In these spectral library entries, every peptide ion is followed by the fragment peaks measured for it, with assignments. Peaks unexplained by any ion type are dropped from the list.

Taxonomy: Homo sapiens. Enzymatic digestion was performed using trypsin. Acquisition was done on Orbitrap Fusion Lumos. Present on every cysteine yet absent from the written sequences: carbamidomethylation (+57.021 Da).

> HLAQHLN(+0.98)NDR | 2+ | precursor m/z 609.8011
110.072 [551] [imm(H)]
129.112 [19] [imm(R)]
175.119 [276] [y1]
223.155 [748] [a2]
251.150 [794] [b2]
304.177 [208] [b3-H2O]
322.186 [109] [b3]
337.164 [34] [internal-AQH]
385.181 [40] [y6++]
404.189 [553] [y3]
440.700 [38] [y7-NH3++]
450.247 [124] [b4]
484.730 [51] [y8++]
519.216 [274] [y4]
541.275 [159] [y9++]
587.306 [59] [b5]
600.791 [75] [precursor-H2O++]
601.294 [137] [precursor-NH3++]
632.299 [196] [y5]
700.382 [45] [b6]
769.357 [244] [y6]
815.408 [115] [b7]
879.406 [33] [y7-H2O]
880.394 [93] [y7-NH3]
897.419 [178] [y7]
951.436 [51] [y8-NH3]
968.455 [999] [y8]
1044.488 [50] [b9]
1081.542 [212] [y9]
Probability: 99%

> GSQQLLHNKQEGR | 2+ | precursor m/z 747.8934
101.071 [216] [imm(Q)]
110.072 [67] [imm(H)]
175.119 [97] [y1]
216.098 [36] [internal-SQ]
232.141 [309] [y2]
242.150 [45] [internal-QL]
255.109 [74] [b3-H2O]
257.124 [111] [internal-QQ]
273.120 [94] [b3]
361.182 [96] [y3]
383.169 [49] [b4-H2O]
386.202 [30] [internal-KQE]
401.178 [206] [b4]
434.724 [130] [y7++]
486.267 [66] [a5]
489.242 [175] [y4]
491.263 [62] [y8++]
496.250 [77] [b5-H2O]
497.238 [76] [b5-NH3]
514.261 [179] [b5]
547.806 [68] [y9++]
599.350 [35] [a6]
602.830 [34] [y10-H2O++]
603.326 [128] [y10-NH3++]
609.331 [31] [b6-H2O]
611.836 [56] [y10++]
617.338 [197] [y5]
627.345 [83] [b6]
666.860 [32] [y11-H2O++]
667.356 [154] [y11-NH3++]
675.865 [57] [y11++]
714.358 [77] [y6-NH3]
731.379 [514] [y6]
738.893 [167] [precursor-H2O++]
739.383 [477] [precursor-NH3++]
764.403 [111] [b7]
851.411 [94] [y7-NH3]
868.439 [999] [y7]
878.446 [87] [b8]
981.522 [696] [y8]
1006.545 [42] [b9]
1077.586 [29] [y9-NH3]
1094.608 [319] [y9]
1205.645 [48] [y10-NH3]
1222.667 [138] [y10]
1263.652 [85] [b11]
Probability: 99%

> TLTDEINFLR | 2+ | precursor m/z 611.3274
120.081 [30] [imm(F)]
175.119 [89] [y1]
187.144 [999] [a2]
215.139 [286] [b2]
217.083 [57] [internal-TD]
288.204 [43] [y2]
316.186 [30] [b3]
346.125 [53] [internal-TDE]
413.201 [24] [b4-H2O]
431.215 [21] [b4]
435.271 [52] [y3]
495.259 [20] [y8-H2O++]
532.285 [33] [y4-NH3]
549.314 [177] [y4]
551.796 [23] [y9-H2O++]
560.259 [19] [b5]
602.325 [49] [precursor-H2O++]
662.399 [174] [y5]
791.441 [229] [y6]
906.468 [281] [y7]
989.502 [28] [y8-H2O]
1007.515 [868] [y8]
1120.589 [22] [y9]
Probability: 99%